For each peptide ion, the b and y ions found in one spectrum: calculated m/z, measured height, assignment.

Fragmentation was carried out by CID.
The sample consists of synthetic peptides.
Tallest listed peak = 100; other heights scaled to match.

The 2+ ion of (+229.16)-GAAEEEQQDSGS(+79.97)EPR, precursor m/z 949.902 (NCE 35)
272.1717: 12% "y2"; 287.1917: 2% "b1"; 358.2288: 4% "b2"; 401.2143: 9% "y3"; 414.1502: 1% "y7++"; 429.2659: 5% "b3"; 478.1795: 2% "y8++"; 542.2087: 3% "y9++"; 558.3085: 9% "b4"; 568.2126: 3% "y4";
606.7300: 3% "y10++"; 625.2341: 2% "y5"; 671.2513: 5% "y11++"; 687.3511: 14% "b5"; 712.2662: 27% "y6"; 735.7726: 6% "y12++"; 771.2912: 4% "y13++"; 806.8098: 6% "y14++"; 816.3937: 25% "b6"; 827.2931: 20% "y7";
1072.5109: 13% "b8"; 1083.4103: 3% "y9"; 1187.5377: 100% "b9"; 1212.4529: 2% "y10"; 1274.5698: 7% "b10"; 1331.5913: 5% "b11"; 1341.4955: 4% "y11"; 1470.5381: 1% "y12"; 1498.5896: 1% "b12"; 1627.6322: 8% "b13";
1724.6849: 1% "b14"

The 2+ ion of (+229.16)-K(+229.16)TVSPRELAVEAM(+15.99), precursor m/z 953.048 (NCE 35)
587.4281: 8% "b1"; 720.9506: 8% "b9++"; 770.4848: 23% "b10++"; 835.0061: 100% "b11++"; 870.5247: 38% "b12++"; 874.5762: 8% "b4"

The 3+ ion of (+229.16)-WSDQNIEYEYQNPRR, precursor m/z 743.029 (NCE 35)
416.2495: 11% "b1"; 417.2225: 21% "y6++"; 428.2728: 11% "y3"; 503.2816: 11% "b2"; 563.2755: 79% "y8++"; 618.3085: 89% "b3"; 627.7968: 21% "y9++"; 670.3743: 5% "y5"; 684.3387: 21% "y10++"; 746.3671: 5% "b4";
805.3895: 100% "y12++"; 833.4377: 11% "y6"; 860.4100: 32% "b5"; 862.9030: 11% "y13++"; 906.4190: 32% "y14++"; 973.4941: 16% "b6"; 1026.9843: 58% "b14++"; 1102.5366: 37% "b7"; 1265.6000: 5% "b8"; 1394.6426: 16% "b9";
1799.8074: 5% "b12"

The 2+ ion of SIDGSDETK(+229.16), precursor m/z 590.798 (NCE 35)
201.1234: 9% "b2"; 316.1503: 12% "b3"; 373.1718: 4% "b4"; 376.2757: 67% "y1"; 404.7161: 5% "y5++"; 433.2269: 8% "y6++"; 460.2038: 11% "b5"; 477.3234: 96% "y2"; 490.7403: 100% "y7++"; 547.2823: 6% "y8++";
575.2308: 23% "b6"; 606.3660: 37% "y3"; 704.2733: 21% "b7"; 721.3929: 51% "y4"; 805.3210: 17% "b8"; 808.4250: 15% "y5"; 865.4465: 21% "y6"; 980.4734: 41% "y7"

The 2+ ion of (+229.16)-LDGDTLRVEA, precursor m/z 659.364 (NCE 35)
343.2543: 12% "b1"; 458.2812: 75% "b2"; 474.2671: 3% "y4"; 488.2407: 1% "y9++"; 500.7849: 46% "b7++"; 515.3027: 3% "b3"; 550.3191: 12% "b8++"; 587.3511: 5% "y5"; 614.8404: 68% "b9++"; 630.3297: 100% "b4";
688.3988: 92% "y6"; 731.3773: 16% "b5"; 803.4258: 2% "y7"; 844.4614: 9% "b6"; 860.4472: 66% "y8"; 975.4742: 18% "y9"

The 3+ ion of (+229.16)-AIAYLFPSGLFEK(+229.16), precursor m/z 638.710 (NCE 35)
253.1628: 1% "y2++"; 326.6970: 2% "y3++"; 376.2757: 54% "y1"; 383.2390: 2% "y4++"; 411.7498: 3% "y5++"; 414.2914: 2% "b2"; 485.3285: 5% "b3"; 503.7922: 100% "y7++"; 505.3183: 62% "y2"; 577.3264: 13% "y8++";
648.3918: 9% "b4"; 652.3867: 64% "y3"; 715.4001: 2% "y10++"; 750.9186: 2% "y11++"; 761.4759: 39% "b5"; 765.4708: 5% "y4"; 807.4606: 1% "y12++"; 822.4922: 5% "y5"; 908.5443: 84% "b6"; 909.5243: 35% "y6";
1006.5771: 16% "y7"; 1092.6292: 4% "b8"; 1149.6505: 13% "b9"; 1262.7346: 4% "b10"

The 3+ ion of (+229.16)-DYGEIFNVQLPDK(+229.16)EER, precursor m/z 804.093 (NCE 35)
304.1616: 29% "y2"; 345.1971: 21% "b1"; 395.7346: 89% "y4++"; 433.2041: 3% "y3"; 501.7745: 29% "y6++"; 508.2605: 11% "b2"; 558.3165: 19% "y7++"; 565.2819: 7% "b3"; 622.3458: 14% "y8++"; 671.8801: 30% "y9++";
694.3245: 89% "b4"; 728.9015: 20% "y10++"; 790.4620: 23% "y4"; 807.4086: 41% "b5"; 858.9777: 17% "y12++"; 905.4890: 6% "y5"; 923.4990: 6% "y13++"; 952.0098: 23% "y14++"; 954.4770: 34% "b6"; 989.5380: 14% "b13++";
1002.5417: 100% "y6"; 1033.5414: 59% "y15++"; 1054.0592: 97% "b14++"; 1068.5199: 49% "b7"; 1115.6259: 27% "y7"; 1118.5806: 79% "b15++"; 1167.5884: 29% "b8"; 1243.6843: 16% "y8"; 1295.6470: 24% "b9"; 1342.7528: 6% "y9";
1408.7310: 21% "b10"; 1456.7958: 4% "y10"; 1603.8641: 6% "y11"; 1620.8107: 34% "b12"

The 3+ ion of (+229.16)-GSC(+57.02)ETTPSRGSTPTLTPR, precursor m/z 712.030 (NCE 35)
272.1717: 7% "y2"; 373.2194: 7% "y3"; 374.2237: 7% "b2"; 486.3035: 4% "y4"; 534.2543: 14% "b3"; 543.3067: 4% "y10++"; 586.8228: 4% "y11++"; 587.3511: 7% "y5"; 603.2927: 18% "b9++"; 631.8035: 4% "b10++";
635.3491: 36% "y12++"; 663.2969: 57% "b4"; 675.3195: 11% "b11++"; 684.4039: 39% "y6"; 685.8730: 39% "y13++"; 725.8433: 18% "b12++"; 736.3968: 100% "y14++"; 764.3446: 18% "b5"; 785.4516: 11% "y7"; 800.9181: 4% "y15++";
824.8936: 46% "b14++"; 865.3923: 43% "b6"; 872.4836: 21% "y8"; 880.9334: 32% "y16++"; 924.4495: 14% "y17++"; 929.5051: 39% "y9"; 931.9594: 39% "b16++"; 980.4858: 32% "b17++"; 1049.4771: 4% "b8"

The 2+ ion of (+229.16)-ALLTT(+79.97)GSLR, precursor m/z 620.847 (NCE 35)
175.1190: 1% "y1"; 288.2030: 3% "y2"; 301.2073: 6% "b1"; 375.2350: 2% "y3"; 414.2914: 8% "b2"; 432.2565: 63% "y4"; 527.3754: 100% "b3"; 628.4232: 3% "b4"; 714.3182: 2% "y6"; 809.4371: 2% "b5";
827.4023: 2% "y7"; 866.4586: 1% "b6"; 940.4863: 3% "y8"; 1066.5747: 2% "b8"

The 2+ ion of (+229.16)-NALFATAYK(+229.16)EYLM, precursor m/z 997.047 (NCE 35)
344.2131: 11% "b1"; 415.2502: 17% "b2"; 528.3343: 27% "b3"; 675.4027: 25% "b4"; 719.9266: 22% "b9++"; 746.4398: 18% "b5"; 784.4479: 70% "b10++"; 847.4875: 14% "b6"; 865.9796: 100% "b11++"; 912.5062: 14% "y5";
918.5247: 11% "b7"; 922.5215: 55% "b12++"; 1075.5696: 19% "y6"; 1081.5880: 7% "b8"; 1146.6067: 15% "y7"; 1247.6543: 21% "y8"; 1318.6914: 23% "y9"; 1438.8458: 1% "b9"; 1465.7599: 22% "y10"; 1578.8439: 8% "y11";
1649.8810: 5% "y12"